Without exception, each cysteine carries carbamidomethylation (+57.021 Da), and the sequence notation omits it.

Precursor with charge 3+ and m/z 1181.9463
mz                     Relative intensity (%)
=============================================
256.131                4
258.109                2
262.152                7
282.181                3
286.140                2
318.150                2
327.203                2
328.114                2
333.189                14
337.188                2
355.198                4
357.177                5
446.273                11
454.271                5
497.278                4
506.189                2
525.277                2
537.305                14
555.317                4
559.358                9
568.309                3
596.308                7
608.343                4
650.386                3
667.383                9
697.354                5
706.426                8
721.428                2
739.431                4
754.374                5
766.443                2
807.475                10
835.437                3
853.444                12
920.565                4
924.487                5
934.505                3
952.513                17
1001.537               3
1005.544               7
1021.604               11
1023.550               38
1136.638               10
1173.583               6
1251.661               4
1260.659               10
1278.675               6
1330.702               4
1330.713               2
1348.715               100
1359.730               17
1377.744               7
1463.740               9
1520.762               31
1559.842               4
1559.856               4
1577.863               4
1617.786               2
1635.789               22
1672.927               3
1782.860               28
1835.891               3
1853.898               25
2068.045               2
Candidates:
* VGEAPAATGVVAPGTVVTIAFDGDPDDTLTFLLASR 99%
Modifications: none
Chemical formula: C158H251N39O53
Monoisotopic mass: 3542.8144 Da
Cleavages seen: 28 of 35
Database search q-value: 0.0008
Protein match: Transcription elongation factor GreA (greA, A0ABY3Z1D4)
Location: 79-114
Peak assignments: 262.15 (y2 +SR); 333.19 (y3 +A); 446.27 (y4 +L); 559.36 (y5 +L); 706.43 (y6 +F); 807.48 (y7 +T); 920.57 (y8 +L); 1021.60 (y9 +T); 1136.64 (y10 +D); 1251.66 (y11 +D); 1348.72 (y12 +P); 1463.74 (y13 +D); 1520.76 (y14 +G); 1635.79 (y15 +D); 1782.86 (y16 +F); 1853.90 (y17 +A); 2068.05 (y19 +TI); 286.14 (b3 +VGE); 357.18 (b4 +A); 596.31 (b7 +PAA); 697.35 (b8 +T); 754.37 (b9 +G); 853.44 (b10 +V); 952.51 (b11 +V); 1023.55 (b12 +A); 1278.68 (b15 +PGT); 1377.74 (b16 +V); 1577.86 (b18 +VT); 1330.70 (y12-H2O); 1617.79 (y15-H2O); 1835.89 (y17-H2O); 835.44 (b10-H2O); 934.51 (b11-H2O); 1005.54 (b12-H2O); 1260.66 (b15-H2O); 1359.73 (b16-H2O); 1559.84 (b18-H2O); 1672.93 (b19-H2O); 568.31 (a7); 256.13 (internal-PGT); 258.11 (internal-GEA); 327.20 (internal-GVVA); 328.11 (internal-DPD); 355.20 (internal-PGTV); 454.27 (internal-PGTVV); 555.32 (internal-PGTVVT)

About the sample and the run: The sample comes from Streptomyces rimosus subsp. rimosus. Sample conditions: material: cells. Protein cleavage by trypsin. Acquired on Q Exactive HF. Multiply charged fragments may be listed at their singly charged m/z, since the data were charge-deconvoluted.